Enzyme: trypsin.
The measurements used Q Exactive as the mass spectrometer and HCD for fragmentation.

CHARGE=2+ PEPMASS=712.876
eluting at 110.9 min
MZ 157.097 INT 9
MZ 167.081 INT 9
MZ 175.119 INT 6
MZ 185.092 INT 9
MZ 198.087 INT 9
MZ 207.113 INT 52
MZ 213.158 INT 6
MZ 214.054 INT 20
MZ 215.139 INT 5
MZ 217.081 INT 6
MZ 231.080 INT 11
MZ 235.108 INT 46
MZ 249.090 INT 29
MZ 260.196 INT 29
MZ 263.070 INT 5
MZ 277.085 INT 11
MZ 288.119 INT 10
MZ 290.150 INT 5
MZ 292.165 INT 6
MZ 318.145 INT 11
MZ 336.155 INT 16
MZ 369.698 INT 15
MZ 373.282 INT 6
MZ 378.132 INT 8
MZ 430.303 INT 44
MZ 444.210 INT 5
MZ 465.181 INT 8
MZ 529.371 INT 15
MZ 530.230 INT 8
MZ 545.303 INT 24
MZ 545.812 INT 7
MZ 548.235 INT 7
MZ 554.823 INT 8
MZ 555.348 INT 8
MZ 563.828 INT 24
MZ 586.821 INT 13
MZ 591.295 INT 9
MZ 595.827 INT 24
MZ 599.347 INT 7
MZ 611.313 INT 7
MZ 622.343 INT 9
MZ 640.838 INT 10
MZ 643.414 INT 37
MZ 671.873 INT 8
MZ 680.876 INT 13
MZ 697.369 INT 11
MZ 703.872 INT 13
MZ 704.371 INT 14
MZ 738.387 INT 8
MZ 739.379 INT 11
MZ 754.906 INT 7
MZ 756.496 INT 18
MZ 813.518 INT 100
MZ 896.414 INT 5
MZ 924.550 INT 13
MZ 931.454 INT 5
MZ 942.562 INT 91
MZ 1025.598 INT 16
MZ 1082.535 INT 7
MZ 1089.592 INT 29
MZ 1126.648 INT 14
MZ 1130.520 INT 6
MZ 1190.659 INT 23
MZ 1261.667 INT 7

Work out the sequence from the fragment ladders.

Neutral mass 1423.737 Da (precursor m/z 712.876, 2+).

y ladder, read from the C-terminal end, beginning with water plus a proton (19.018):
y2 260.196: +241.178 = a gap (could be K + L/I, in either order)
y3 373.282: +113.086 = L/I
y4 430.303: +57.021 = G
y5 529.371: +99.068 = V
y6 643.414: +114.043 = N
y7 756.496: +113.082 = L/I
y8 813.518: +57.022 = G
y9 942.562: +129.044 = E
y10 1089.592: +147.030 = M(+15.99)
The last y ion falls 335.15 short of MH+, which corresponds to an unassigned stretch

b ladder (N-terminus first), start = proton (1.007):
b2 235.108: +234.101 = a gap (could be A + Y, or F + S, or H + P, in either order)
b3 336.155: +101.047 = T

Result: {234.101}TM(ox)EGLNVGL{241.178}, incomplete where a mass is shown. Leu and Ile weigh the same, so both are written L.

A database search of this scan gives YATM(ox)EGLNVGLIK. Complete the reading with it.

- YA: calculated 234.100, observed 234.101
- IK: calculated 241.179, observed 241.178
The whole peptide comes to 1423.738 Da, against 1423.737 measured.

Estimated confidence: high
Annotation:
int(VG): 157.097
a2: 207.113
int(TM(ox)-18): 231.080
b2: 235.108
int(TM(ox)): 249.090
y2: 260.196
int(M(ox)E): 277.085
b3-18: 318.145
b3: 336.155
y3: 373.282
int(TM(ox)E): 378.132
y4: 430.303
b4-18: 465.181
y5: 529.371
y10^2: 545.303
b5-64: 548.235
y11-64^2: 563.828
y11-18^2: 586.821
y11^2: 595.827
y12-18^2: 622.343
y6: 643.414
precursor-64^2: 680.876
precursor-18^2: 703.872
precursor-18^2 M+1: 704.371
y7: 756.496
y8: 813.518
y9-18: 924.550
b9-64: 931.454
y9: 942.562
y10-64: 1025.598
y10: 1089.592
y11-64: 1126.648